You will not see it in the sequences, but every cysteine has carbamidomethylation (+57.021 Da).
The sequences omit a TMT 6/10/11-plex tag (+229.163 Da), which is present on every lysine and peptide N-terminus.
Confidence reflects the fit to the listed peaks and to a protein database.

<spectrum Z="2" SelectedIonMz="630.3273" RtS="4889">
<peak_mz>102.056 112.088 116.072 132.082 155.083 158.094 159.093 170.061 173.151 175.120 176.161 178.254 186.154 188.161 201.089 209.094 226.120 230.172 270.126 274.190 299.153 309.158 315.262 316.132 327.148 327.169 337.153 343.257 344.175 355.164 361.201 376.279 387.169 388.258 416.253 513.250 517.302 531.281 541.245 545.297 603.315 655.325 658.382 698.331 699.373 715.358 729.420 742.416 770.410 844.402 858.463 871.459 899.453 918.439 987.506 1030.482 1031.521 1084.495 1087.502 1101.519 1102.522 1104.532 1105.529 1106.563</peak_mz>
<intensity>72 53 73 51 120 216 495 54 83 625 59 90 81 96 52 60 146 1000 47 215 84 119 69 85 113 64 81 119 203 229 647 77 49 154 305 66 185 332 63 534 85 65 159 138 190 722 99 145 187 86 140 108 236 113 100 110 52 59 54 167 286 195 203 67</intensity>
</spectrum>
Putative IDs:
1) WEPGAEWR 0.99
Mods: only the fixed ones
Elemental formula: C56[13C]4H83N14[15N]O15
Monoisotopic mass: 1258.6298 Da
Backbone bonds with an ion: 6 of 7
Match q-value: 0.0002
From protein: 4Fe-4S ferredoxin iron-sulfur binding domain protein (Dhaf_3360, B8G2M8)
Protein positions: 76-83
Observed mass: 1258.640 Da
Annotation:
mz,ion
175.120,y1
361.201,y2
715.358,y6
844.402,y7
416.253,b1
545.297,b2
699.373,b4
770.410,b5
899.453,b6
158.094,y1-NH3
344.175,y2-NH3
698.331,y6-NH3
388.258,a1
517.302,a2
742.416,a5
871.459,a6
155.083,internal PG
201.089,internal AE
226.120,internal PGA
316.132,internal EW
355.164,internal EPGA
387.169,internal AEW
541.245,internal PGAEW
102.056,E immonium
112.088,R-NH3 immonium
159.093,W immonium
230.172,cleaved tag

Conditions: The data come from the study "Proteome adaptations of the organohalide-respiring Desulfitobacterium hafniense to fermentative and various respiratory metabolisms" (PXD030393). Sample from Desulfitobacterium hafniense DCB-2. The sample: strain: DCB-2; material: cells; extract: OFF-Gel peptide fraction; fraction: 01. The protease here was trypsin. Spectra from Orbitrap Fusion Lumos, fragmentation method HCD.